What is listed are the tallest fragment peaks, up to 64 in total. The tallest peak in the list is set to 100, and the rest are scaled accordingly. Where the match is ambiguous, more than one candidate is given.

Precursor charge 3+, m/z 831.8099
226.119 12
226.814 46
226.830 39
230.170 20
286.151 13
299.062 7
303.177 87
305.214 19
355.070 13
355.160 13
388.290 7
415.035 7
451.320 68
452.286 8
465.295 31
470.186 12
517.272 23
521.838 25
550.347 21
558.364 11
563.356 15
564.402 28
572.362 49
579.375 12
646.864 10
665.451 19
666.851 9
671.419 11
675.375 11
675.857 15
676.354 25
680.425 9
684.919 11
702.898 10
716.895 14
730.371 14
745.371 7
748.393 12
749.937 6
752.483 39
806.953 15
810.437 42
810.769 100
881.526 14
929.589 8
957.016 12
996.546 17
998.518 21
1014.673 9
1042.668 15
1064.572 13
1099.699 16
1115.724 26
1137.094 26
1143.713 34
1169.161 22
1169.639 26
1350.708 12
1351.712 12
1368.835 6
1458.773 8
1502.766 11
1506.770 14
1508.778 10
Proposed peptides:
#1 (tmtpro)-RQVIQLTPQEDESTLK(tmtpro) (confident, 99%)
Modifications: a TMTpro tag on the N-terminus and a TMTpro tag on K16 | Monoisotopic mass: 2492.4095 Da | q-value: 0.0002 | Precursor neutral mass: 2492.408 Da | Order not shown by the fragments: R1-Q5, P8-Q9
Assignments:
m/z 451.32: y1
m/z 564.40: y2
m/z 665.45: y3
m/z 752.48: y4
m/z 881.53: y5
m/z 996.55: y6
m/z 1350.71: y9
m/z 675.86: y9^2+
m/z 929.59: b5
m/z 465.30: b5^2+
m/z 1042.67: b6
m/z 521.84: b6^2+
m/z 1143.71: b7
m/z 572.36: b7^2+
m/z 1368.84: b9
m/z 684.92: b9^2+
m/z 806.95: b11^2+
m/z 666.85: y9-H2O^2+
m/z 671.42: b3-NH3
m/z 563.36: b7-H2O^2+
m/z 1014.67: a6
m/z 1115.72: a7
m/z 355.16: int(PQE)
m/z 470.19: int(PQED)
m/z 305.21: whole tag
m/z 1351.71: y9 isotope

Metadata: The protease used was trypsin. Measured on Orbitrap Fusion Lumos.